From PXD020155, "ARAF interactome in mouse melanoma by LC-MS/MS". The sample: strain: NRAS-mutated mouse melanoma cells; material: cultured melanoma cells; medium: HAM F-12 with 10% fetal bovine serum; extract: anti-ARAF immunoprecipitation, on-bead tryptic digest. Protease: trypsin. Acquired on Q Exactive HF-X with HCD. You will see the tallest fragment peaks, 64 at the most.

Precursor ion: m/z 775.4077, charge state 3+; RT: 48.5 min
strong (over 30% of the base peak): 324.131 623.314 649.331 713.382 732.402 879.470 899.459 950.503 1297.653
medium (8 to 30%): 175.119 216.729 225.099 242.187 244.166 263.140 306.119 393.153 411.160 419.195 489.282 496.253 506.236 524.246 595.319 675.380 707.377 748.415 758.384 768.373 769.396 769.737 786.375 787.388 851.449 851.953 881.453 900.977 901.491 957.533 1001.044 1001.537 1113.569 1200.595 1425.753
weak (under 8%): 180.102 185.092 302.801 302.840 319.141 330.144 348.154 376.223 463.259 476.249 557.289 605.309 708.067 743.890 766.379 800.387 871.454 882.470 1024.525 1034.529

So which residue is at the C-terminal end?
Arginine, written R.

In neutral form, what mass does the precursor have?
Subtract 1.00728 from the m/z and multiply the result by 3: 2323.201 Da.

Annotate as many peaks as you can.
mz,ion
1297.653,y12
649.331,y12(2+)
732.402,y7
879.470,y8
713.382,y13(2+)
950.503,y9
899.459,b8
324.131,b3
623.314,b6
411.160,b4
786.375,b7
769.737,parent-NH3(3+)
1001.537,y18(2+) M+1
900.977,y16(2+)
506.236,b5-H2O
1200.595,y11
524.246,b5
1001.044,y18(2+)
1113.569,y10
306.119,b3-H2O
851.953,y15(2+) M+1
769.396,parent-H2O(3+)
393.153,b4-H2O
489.282,y4
175.119,y1
881.453,b8-H2O
957.533,y17(2+)
851.449,y15(2+)
758.384,a7
768.373,b7-H2O
242.187,LK internal
225.099,HS internal
496.253,a5
595.319,a6
675.380,y6
1425.753,y13
419.195,PSYA internal
263.140,VY internal
463.259,SIVY internal
330.144,PSY-H2O internal
476.249,KPSY internal
348.154,PSY internal
185.092,PS internal
605.309,b6-H2O
376.223,IVY internal
557.289,y10(2+)

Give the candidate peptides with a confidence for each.
GEHSIVYLKPSYAFGSVGKER
Posterior probability: 98%

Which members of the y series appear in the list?
y1, y4, y6, y7, y8, y9, y10, y11, y12, y13, y15, y16, y17 and y18.